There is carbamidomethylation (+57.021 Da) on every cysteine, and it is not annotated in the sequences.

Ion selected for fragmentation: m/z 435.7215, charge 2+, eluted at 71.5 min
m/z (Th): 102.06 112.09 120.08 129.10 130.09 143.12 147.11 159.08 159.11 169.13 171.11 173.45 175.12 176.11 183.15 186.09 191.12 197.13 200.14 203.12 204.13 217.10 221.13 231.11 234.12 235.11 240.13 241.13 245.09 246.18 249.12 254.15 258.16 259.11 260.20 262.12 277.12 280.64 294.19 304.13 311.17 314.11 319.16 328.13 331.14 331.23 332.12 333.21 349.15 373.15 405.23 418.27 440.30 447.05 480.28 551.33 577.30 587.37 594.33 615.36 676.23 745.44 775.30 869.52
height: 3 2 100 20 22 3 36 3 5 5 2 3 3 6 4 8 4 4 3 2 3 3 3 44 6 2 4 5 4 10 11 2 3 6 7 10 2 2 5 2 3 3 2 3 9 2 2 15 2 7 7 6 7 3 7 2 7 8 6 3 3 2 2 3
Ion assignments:
- y1, 147.11
- y2, 246.18
- y3, 333.21
- y4, 480.28
- y5, 594.33
- b2, 277.12
- y1-H2O, 129.10
- y1-NH3, 130.09
- y5-NH3, 577.30
- b2-H2O, 259.11
- b3-H2O, 373.15
- a1, 102.06
- a2, 249.12
- internal-FS-H2O, 217.10
- internal-FN-CO, 234.12
- internal-FS, 235.11
- internal-FN, 262.12
- internal-NFS-H2O, 331.14
- internal-NFS, 349.15
- imm. F, 120.08
Sequence: EFNFSVK
Confidence in the match: 98%
PTMs: none; Molecular formula: C41H59N9O12; Matched intensity: 58%; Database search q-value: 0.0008; From protein: Beta-eliminating lyase (ltaE, D5RDS2); Position in protein: 221-227; Order not fixed by the main ion series: E1-F2
Likely also present: FTRPITGLSALK/3 at m/z 435.26, with y2 260.20, y3 331.23, b3 405.23, y4 418.27, b5 615.36

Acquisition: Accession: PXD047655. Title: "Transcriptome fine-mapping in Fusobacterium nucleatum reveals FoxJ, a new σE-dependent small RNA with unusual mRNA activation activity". Derived from Fusobacterium nucleatum subsp. nucleatum ATCC 23726. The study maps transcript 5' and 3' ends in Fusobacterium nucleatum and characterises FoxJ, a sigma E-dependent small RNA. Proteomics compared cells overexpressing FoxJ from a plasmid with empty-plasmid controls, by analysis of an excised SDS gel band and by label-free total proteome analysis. The sample: strain: ATCC 23726; material: cells; genome: NZ_CP028109.1. The digesting enzyme was trypsin. Fragmentation by HCD; spectra measured on Orbitrap Fusion.